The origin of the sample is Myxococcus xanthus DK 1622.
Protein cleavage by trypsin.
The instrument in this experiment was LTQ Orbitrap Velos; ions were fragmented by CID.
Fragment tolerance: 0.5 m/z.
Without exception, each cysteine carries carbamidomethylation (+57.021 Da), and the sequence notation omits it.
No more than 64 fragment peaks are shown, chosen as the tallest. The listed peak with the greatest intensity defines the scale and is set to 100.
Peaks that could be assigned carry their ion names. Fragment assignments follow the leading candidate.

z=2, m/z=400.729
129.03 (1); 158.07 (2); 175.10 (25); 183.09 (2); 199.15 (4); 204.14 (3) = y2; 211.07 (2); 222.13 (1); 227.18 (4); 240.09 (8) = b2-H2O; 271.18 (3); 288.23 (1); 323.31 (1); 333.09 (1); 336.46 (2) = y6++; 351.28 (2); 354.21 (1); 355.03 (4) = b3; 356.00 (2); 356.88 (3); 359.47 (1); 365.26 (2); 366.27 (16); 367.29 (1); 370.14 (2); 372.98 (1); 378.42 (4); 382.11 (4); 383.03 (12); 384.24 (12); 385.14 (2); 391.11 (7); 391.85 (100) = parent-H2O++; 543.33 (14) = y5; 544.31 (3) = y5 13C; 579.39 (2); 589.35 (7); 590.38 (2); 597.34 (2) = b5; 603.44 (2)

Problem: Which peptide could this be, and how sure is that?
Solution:
1. EKPLEGK (strong, 95%)